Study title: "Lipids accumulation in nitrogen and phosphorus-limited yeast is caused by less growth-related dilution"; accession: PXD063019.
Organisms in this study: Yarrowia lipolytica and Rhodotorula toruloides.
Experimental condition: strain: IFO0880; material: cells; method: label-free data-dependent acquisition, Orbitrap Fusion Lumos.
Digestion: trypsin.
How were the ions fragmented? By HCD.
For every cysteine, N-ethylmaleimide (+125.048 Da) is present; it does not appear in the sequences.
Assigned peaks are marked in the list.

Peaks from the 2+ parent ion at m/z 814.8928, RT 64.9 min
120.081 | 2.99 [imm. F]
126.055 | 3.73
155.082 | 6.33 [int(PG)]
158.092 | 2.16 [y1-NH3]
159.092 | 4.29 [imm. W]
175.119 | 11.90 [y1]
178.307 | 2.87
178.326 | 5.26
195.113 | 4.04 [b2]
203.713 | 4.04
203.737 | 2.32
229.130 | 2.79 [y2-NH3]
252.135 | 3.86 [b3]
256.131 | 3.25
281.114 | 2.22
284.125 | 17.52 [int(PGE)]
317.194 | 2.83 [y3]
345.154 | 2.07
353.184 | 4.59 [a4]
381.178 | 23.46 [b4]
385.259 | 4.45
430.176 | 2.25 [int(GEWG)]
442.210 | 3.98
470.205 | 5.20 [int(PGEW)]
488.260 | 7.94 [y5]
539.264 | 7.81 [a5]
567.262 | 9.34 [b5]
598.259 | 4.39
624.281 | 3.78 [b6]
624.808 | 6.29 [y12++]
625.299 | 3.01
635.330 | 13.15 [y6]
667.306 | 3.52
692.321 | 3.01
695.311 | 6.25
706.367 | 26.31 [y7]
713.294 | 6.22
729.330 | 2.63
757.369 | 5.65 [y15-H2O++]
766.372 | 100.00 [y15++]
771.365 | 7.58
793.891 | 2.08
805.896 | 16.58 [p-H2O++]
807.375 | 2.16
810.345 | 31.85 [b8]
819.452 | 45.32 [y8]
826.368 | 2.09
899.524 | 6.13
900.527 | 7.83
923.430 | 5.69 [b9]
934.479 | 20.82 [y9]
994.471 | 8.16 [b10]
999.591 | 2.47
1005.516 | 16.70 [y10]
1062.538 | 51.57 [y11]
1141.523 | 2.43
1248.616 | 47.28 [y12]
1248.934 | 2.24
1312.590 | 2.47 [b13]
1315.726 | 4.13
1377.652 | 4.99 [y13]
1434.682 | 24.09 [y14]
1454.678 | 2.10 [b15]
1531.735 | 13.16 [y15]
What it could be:
- PPGEWGADIAFGNAAR (confidence 0.99)
Backbone bonds with an ion: 13 of 15